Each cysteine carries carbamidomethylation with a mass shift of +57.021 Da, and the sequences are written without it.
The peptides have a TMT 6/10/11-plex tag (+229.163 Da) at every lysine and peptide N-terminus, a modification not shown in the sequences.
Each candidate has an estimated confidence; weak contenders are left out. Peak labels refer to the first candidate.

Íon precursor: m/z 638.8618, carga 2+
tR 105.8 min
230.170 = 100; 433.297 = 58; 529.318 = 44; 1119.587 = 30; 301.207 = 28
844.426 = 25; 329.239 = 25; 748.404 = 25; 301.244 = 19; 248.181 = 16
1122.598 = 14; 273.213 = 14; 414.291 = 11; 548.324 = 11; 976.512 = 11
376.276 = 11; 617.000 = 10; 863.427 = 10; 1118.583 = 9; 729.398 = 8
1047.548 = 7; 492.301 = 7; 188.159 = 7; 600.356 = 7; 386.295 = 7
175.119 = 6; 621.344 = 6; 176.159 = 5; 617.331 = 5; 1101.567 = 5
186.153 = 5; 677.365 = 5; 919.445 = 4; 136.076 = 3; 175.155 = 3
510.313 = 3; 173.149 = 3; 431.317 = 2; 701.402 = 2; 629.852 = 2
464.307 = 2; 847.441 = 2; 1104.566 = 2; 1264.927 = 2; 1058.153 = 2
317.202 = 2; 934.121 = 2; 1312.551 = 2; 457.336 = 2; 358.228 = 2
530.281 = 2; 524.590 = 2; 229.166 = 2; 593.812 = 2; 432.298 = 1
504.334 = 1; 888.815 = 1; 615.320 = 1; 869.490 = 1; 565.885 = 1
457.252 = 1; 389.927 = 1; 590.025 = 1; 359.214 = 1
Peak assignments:
230.17  cleaved tag
273.21  a1
301.21  b1
376.28  y1
386.30  a2
414.29  b2
433.30  y2
529.32  b3
548.32  y3
600.36  b4
629.85  parent-H2O++
677.37  y4
701.40  a5
729.40  b5
748.40  y5
844.43  b6
863.43  y6
976.51  y7
Putative peptide: ALDAEDGK - confident
Formula: C49[13C]8H95N11[15N]2O19
Monoisotopic mass: 1275.7076 Da
Precursor mass error: +1.1 ppm
Share of listed intensity explained: 62%
Backbone bonds with an ion: 7 of 7
Precursor neutral mass: 1275.709 Da
Order taken from the database: none

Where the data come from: This sample is of Homo sapiens origin. Sample conditions: material: lung tissue; clinical group: never-smoker lung adenocarcinoma without EGFR or ALK alteration; extract: tryptic peptides, high-pH reversed-phase fraction, global proteome; fraction: 21. Peptides were generated by digestion with trypsin. Fragmentation by HCD; spectra measured on Q Exactive.